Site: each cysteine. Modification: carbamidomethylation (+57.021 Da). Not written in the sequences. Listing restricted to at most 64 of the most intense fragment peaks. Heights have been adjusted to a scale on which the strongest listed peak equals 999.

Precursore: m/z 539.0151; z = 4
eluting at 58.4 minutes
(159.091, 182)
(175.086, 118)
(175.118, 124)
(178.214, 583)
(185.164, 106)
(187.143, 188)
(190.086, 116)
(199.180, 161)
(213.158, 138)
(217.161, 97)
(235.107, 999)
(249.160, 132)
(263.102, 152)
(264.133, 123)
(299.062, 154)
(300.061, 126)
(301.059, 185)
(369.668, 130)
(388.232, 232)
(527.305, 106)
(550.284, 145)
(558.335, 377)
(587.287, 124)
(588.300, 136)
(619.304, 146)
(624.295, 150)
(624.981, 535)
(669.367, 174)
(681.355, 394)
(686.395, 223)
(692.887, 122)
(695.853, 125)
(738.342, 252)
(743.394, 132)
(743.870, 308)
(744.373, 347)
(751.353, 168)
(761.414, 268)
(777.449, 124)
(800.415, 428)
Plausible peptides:
* DFQYIDRDGK(gg)DQGINVR, probability 99%
Modified residues: a diglycine remnant of ubiquitin on K10 | Molecular formula: C91H141N29O32 | Monoisotopic mass: 2152.0297 Da | Precursor error: +0.7 ppm | Share of listed intensity explained: 40% | Protein match: Epsin-2 (EPN2, O95208) | Protein positions: 108-124 | Taxon: Homo sapiens | Precursor neutral mass: 2152.031 Da | Order not shown by the fragments: D1-F2, D6-D11, G13-I14, N15-V16
Interpreted peaks:
mz,ion
175.12,y1
235.11,a2
263.10,b2
388.23,y3
558.34,y5
588.30,y14+++
669.37,y6-NH3
686.40,y6
743.87,y12++
744.37,y12++ isotope
800.42,y13++

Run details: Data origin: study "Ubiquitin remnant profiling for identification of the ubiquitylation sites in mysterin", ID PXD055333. The material is from Homo sapiens. Sample details: strain: HEK293T; material: cells; genotype: mysterin RZ finger mutant (H4509A) overexpression; extract: K-ε-GG ubiquitin remnant peptide enrichment. The proteins underwent trypsin digestion. The measurements used Orbitrap Fusion Lumos as the mass spectrometer and HCD for fragmentation.